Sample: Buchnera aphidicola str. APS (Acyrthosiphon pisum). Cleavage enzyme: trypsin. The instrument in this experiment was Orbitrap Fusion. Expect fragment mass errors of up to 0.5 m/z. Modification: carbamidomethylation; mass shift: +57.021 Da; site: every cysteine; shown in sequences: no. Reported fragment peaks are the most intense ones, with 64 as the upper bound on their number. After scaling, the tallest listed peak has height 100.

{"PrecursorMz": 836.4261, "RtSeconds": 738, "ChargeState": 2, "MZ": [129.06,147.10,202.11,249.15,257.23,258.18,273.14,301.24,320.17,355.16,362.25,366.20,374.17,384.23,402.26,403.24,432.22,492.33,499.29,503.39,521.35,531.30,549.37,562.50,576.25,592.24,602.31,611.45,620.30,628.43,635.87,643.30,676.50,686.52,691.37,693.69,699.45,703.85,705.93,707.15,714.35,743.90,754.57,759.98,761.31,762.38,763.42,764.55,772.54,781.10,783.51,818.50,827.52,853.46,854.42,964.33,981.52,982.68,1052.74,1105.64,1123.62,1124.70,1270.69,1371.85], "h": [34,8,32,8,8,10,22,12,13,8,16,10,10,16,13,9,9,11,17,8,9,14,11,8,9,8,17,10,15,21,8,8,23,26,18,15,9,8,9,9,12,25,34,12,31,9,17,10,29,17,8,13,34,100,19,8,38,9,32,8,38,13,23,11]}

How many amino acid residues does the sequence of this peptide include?
16 residues in total.

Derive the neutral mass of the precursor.
1670.838 Da, obtained as 2 × (m/z − 1.00728).

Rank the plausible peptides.
SGGVTFAAKPQEHSQK
Reliability: confident
Next best: none

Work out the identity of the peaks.
853.46 [y7]; 981.52 [y8]; 1123.62 [y10]; 754.57 [b15-H2O++]; 827.52 [precursor-H2O++]; 129.06 [y1-H2O]; 202.11 [b3]; 1052.74 [y9]; 686.52 [y12++]; 1270.69 [y11]; 273.14 [a4]; 628.43 [y5]; 854.42 [y7 M+1]; 691.37 [b8]; 499.29 [y4]; 763.42 [b15++]; 602.31 [b7-H2O]; 362.25 [y3]; 384.23 [b5-H2O]; 620.30 [b7]; 531.30 [b6-H2O]; 1124.70 [y10 M+1]; 402.26 [b5]; 301.24 [b4]; 549.37 [b6]; 1371.85 [y12]; 374.17 [a5]; 258.18 [y2-NH3]; 982.68 [y8 M+1]; 699.45 [b14++]; 521.35 [a6]; 147.10 [y1]; 635.87 [y11++]; 1105.64 [y10-H2O]; 562.50 [y10++]; 257.23 [y2-H2O]; 592.24 [a7]

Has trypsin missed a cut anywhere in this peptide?
No missed sites.

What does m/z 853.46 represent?
m/z 853.46 is identified as y7, representing the last 7 residues (PQEHSQK), charge 1+.

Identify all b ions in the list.
b3, b4, b5, b6, b7, b8, b14 and b15.

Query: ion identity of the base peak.
m/z 853.46 is due to y7, that is, the last 7 residues (PQEHSQK), charge 1+.